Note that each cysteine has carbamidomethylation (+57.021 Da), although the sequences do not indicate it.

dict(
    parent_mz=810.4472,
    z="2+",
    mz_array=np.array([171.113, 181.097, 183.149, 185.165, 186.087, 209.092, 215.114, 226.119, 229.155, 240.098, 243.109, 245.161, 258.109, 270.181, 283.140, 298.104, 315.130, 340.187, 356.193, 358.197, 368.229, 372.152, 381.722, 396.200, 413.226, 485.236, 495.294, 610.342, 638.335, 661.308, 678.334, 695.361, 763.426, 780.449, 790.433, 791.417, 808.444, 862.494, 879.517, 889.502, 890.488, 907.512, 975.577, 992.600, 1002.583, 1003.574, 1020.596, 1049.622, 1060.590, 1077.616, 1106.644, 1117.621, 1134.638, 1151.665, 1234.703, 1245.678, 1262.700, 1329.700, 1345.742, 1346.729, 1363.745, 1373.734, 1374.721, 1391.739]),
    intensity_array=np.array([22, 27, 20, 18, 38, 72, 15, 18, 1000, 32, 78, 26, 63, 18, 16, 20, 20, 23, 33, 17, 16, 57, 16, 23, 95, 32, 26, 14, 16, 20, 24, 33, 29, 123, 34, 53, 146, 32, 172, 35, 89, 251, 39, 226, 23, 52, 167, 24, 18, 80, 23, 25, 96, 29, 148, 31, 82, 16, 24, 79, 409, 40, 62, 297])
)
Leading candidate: QQRPQGIVIGGQEPL [0.99]
Formula: C70H118N22O22 | Error: +0.5 ppm | Share of listed intensity explained: 89% | Backbone bonds with an ion: 10 of 14 | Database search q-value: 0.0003
What each peak is: 171.11 [internal GI] | 186.09 [internal QG] | 226.12 [internal PQ] | 229.16 [y2] | 240.10 [b2-NH3] | 243.11 [internal GGQ] | 258.11 [internal QE] | 270.18 [internal GIV] | 283.14 [internal PQG] | 315.13 [internal GQE] | 340.19 [y3-H2O] | 356.19 [internal IGGQ] | 358.20 [y3] | 372.15 [internal GGQE] | 396.20 [b3-NH3] | 413.23 [b3] | 495.29 [internal PQGIV] | 610.34 [a5] | 638.34 [b5] | 678.33 [b6-NH3] | 695.36 [b6] | 780.45 [a7] | 790.43 [b7-H2O] | 791.42 [b7-NH3] | 808.44 [b7] | 879.52 [a8] | 889.50 [b8-H2O] | 890.49 [b8-NH3] | 907.51 [b8] | 992.60 [a9] | 1002.58 [b9-H2O] | 1003.57 [b9-NH3] | 1020.60 [b9] | 1049.62 [a10] | 1060.59 [b10-NH3] | 1077.62 [b10] | 1106.64 [a11] | 1117.62 [b11-NH3] | 1134.64 [b11] | 1234.70 [a12] | 1245.68 [b12-NH3] | 1262.70 [b12] | 1363.75 [a13] | 1373.73 [b13-H2O] | 1374.72 [b13-NH3] | 1391.74 [b13]

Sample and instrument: Sample source (organism): Caenorhabditis elegans. Recorded for this sample: strain: syp-4::ha(ie29); gfp::cosa-1(meIs8); genotype: HA-tagged SYP-4, GFP-tagged COSA-1; material: meiotic nuclei from germline; time: young adult (48 hours after L1); medium: peptone-enriched nematode growth medium with E. coli OP50; treatment: bait: anti-HA antibody (SYP-4::HA); extract: anti-HA immunoprecipitation, in-gel digestion. The peptides result from digestion with chymotrypsin.